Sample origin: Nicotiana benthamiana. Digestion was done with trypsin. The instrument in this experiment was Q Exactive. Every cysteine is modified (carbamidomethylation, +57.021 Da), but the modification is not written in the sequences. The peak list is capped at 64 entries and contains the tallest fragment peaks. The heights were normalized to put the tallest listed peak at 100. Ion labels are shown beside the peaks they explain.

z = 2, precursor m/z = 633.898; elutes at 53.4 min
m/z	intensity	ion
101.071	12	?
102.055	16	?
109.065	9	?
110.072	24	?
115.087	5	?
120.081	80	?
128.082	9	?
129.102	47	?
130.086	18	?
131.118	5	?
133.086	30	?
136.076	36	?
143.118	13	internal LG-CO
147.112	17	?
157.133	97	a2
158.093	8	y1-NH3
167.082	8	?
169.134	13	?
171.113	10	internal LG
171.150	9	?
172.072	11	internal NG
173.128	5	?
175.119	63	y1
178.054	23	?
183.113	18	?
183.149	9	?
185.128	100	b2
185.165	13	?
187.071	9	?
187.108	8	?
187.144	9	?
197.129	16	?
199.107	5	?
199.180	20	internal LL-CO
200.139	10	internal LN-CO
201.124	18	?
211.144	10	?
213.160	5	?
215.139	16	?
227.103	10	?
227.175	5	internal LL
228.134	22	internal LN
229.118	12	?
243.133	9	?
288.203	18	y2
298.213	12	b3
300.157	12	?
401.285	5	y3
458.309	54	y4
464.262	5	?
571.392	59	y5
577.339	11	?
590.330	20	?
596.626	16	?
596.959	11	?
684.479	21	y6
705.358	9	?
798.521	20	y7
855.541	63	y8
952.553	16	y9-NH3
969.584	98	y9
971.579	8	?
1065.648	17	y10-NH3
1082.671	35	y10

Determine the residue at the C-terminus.
That is arginine (R).

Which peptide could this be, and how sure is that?
ALLNGNILGLIR
Confidence: 0.99

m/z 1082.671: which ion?
At m/z 1082.671: y10, corresponding to the last 10 residues (LNGNILGLIR), charge 1+.

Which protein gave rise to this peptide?
Aldehyde dehydrogenase (LOC104237629, A0A1U7XDH2, Nicotiana sylvestris), residues 461 to 472.

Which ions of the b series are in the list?
b2 and b3.